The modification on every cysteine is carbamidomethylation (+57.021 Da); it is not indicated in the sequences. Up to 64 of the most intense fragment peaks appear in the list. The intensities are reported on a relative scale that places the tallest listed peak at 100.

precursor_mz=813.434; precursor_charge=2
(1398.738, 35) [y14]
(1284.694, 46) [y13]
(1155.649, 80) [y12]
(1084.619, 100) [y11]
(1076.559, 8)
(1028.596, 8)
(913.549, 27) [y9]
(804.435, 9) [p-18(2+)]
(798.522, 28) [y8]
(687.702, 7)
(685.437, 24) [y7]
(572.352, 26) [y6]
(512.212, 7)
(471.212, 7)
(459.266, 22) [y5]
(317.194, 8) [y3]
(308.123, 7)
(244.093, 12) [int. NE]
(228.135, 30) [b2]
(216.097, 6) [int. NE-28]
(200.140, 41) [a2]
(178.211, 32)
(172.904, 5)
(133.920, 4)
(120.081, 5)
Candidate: NLNEAGNDLLLAAAAR
Match confidence: firm
Runners-up: none close
Mods: none | Elemental formula: C68H116N22O24 | Calculated monoisotopic mass: 1624.8533 Da | Intensity explained: 85% | Cleavages seen: 10 of 15 | Protein match: Dystrophin-like (LOC113506467, A0A7E5WY61) | Residues: 1181-1196 | Species: Trichoplusia ni | Neutral mass: 1624.853 Da | Order not shown by the fragments: N1-L2, G6-N7, A14-R16

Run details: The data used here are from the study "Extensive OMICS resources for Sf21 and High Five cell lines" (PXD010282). Species listed for the study: Spodoptera frugiperda and Trichoplusia ni. The sample: strain: High Five; material: cells; extract: tryptic peptides, high pH reversed-phase prefractionated; method: MaxQuant Andromeda peak list, HCD FTMS. Digestion enzyme: trypsin. Peaks come from MaxQuant's processed lists, in which most multiply charged fragments are given as 1+.